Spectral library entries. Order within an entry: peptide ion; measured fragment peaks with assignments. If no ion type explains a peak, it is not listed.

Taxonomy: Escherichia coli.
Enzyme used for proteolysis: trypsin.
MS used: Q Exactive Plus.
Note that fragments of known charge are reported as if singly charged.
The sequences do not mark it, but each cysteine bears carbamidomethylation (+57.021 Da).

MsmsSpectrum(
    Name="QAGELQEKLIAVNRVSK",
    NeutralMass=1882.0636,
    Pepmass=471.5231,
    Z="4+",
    mz=np.array([101.071,102.055,129.066,129.102,130.086,147.112,159.076,172.108,183.076,187.071,234.145,242.150,258.108,351.716,368.156,369.140,376.579,443.776,481.242,542.981,586.331,603.354,628.884,683.911,684.400,702.423,738.338,749.455,773.460,886.542,979.517,1127.721,1367.803,1384.823,1497.916,1683.976,1736.963]),
    i=np.array([0.14,0.14,0.04,0.43,0.11,0.08,0.05,0.13,0.28,0.36,0.05,0.05,0.04,0.14,0.08,0.12,0.04,0.21,0.13,0.04,0.04,0.28,0.18,0.04,0.14,0.25,0.05,0.15,0.95,0.08,0.07,0.10,0.30,0.25,1.00,0.64,0.13]),
    ann=["a1","E immonium","AG internal","y1-H2O","y1-NH3","y1","GE-CO internal","a2","b2-NH3","GE internal","y2","LQ internal","QE internal","y6(2+)","b4-H2O","b4-NH3","y10(3+)","y8(2+)","b5-H2O","y14(3+)","y5-NH3","y5","y11(2+)","y12-H2O(2+)","y12-NH3(2+)","y6","b7-H2O","y13(2+)","y7","y8","b9-H2O","y10","y12-NH3","y12","y13","y15","b16"]
)
Match probability: 99%

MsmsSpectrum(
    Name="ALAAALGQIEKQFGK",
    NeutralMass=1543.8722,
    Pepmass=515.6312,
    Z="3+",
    mz=np.array([120.081,129.102,147.113,157.134,185.128,204.133,214.119,256.164,479.264,574.330,609.847,736.390,849.483,1034.555,1289.721,1360.757]),
    i=np.array([0.28,0.34,0.03,0.64,0.38,0.05,0.17,0.06,0.05,0.08,0.25,0.09,0.08,0.14,0.38,1.00]),
    ann=["F immonium","y1-H2O","y1","a2","b2","y2","AAA internal","b3","y4","y10(2+)","y11(2+)","y6","y7","y9","y12","y13"]
)
Match probability: 99%

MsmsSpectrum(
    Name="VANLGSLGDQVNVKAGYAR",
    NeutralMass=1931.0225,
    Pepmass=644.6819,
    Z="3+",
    mz=np.array([143.118,171.113,175.119,200.139,228.135,285.156,398.239,466.244,553.308,665.371,689.368,739.393,878.485,881.465,977.549,1277.652,1390.734,1516.769,1534.796,1647.867]),
    i=np.array([0.13,0.21,0.14,0.15,0.06,0.35,0.17,0.04,0.06,0.05,0.04,0.13,0.05,0.04,0.05,0.29,0.19,0.08,1.00,0.22]),
    ann=["a2","b2","y1","KA internal","NL internal","b3","b4","y4","y10(2+)","y6","b14-H2O(2+)","y14(2+)","y8","y17(2+)","y9","y12","y13","y15-H2O","y15","y16"]
)
Match probability: 99%